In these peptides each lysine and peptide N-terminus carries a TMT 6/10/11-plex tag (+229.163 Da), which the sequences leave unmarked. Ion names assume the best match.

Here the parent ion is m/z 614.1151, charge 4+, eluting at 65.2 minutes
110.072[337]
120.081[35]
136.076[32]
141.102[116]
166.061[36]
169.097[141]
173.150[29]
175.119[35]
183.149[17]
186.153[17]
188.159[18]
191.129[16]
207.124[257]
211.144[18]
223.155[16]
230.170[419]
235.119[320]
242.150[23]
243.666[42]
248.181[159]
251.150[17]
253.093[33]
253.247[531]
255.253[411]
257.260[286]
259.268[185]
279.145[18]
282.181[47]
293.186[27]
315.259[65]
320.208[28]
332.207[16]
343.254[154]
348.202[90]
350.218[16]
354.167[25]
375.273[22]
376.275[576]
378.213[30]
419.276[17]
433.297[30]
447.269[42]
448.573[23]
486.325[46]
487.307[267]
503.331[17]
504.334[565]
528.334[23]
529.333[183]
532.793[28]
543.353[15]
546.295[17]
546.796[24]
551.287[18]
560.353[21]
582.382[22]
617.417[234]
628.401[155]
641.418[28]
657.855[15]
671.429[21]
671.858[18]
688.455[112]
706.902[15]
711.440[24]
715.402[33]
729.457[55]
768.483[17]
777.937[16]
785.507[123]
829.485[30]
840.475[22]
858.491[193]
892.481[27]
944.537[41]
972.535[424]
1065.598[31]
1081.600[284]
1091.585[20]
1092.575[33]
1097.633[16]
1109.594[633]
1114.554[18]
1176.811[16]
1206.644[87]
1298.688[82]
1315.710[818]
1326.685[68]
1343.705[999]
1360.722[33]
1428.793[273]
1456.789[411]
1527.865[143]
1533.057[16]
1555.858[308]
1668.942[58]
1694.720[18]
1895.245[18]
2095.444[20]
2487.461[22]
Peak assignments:
- 376.275: y1
- 504.334: y2
- 617.417: y3
- 688.455: y4
- 785.507: y5
- 343.254: b1
- 529.333: b2
- 628.401: b3
- 858.491: b5
- 972.535: b6
- 1109.594: b7
- 1206.644: b8
- 1343.705: b9
- 448.573: b9+++
- 1456.789: b10
- 1555.858: b11
- 1668.942: b12
- 486.325: y2-H2O
- 487.307: y2-NH3
- 671.429: y4-NH3
- 768.483: y5-NH3
- 711.440: b4-H2O
- 840.475: b5-H2O
- 1091.585: b7-H2O
- 1092.575: b7-NH3
- 546.295: b7-H2O++
- 1326.685: b9-NH3
- 315.259: a1
- 944.537: a6
- 1081.600: a7
- 1315.710: a9
- 1428.793: a10
- 1527.865: a11
- 141.102: int. PA-CO
- 169.097: int. PA
- 183.149: int. LP-CO
- 207.124: int. HP-CO
- 211.144: int. LP
- 223.155: int. HL-CO
- 235.119: int. HP
- 242.150: int. LQ
- 251.150: int. HL
- 282.181: int. LPA
- 348.202: int. PHL
- 350.218: int. HLV
- 447.269: int. PHLV
- 560.353: int. PHLVL
- 110.072: Imm-H
- 230.170: cleaved tag
Interpretation: LWVTENHPHLVLPALQK (99%)
PTMs: only the fixed ones
Mass error: -1.9 ppm
Bond coverage: 15 of 16
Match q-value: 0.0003
Observed mass: 2452.431 Da

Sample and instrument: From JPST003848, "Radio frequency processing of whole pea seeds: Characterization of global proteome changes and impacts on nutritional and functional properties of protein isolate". The biological material was derived from Lathyrus oleraceus subsp. oleraceus. Sample conditions: material: seed protein isolate. The protein sample was treated with trypsin for digestion. Instrument: Q Exactive.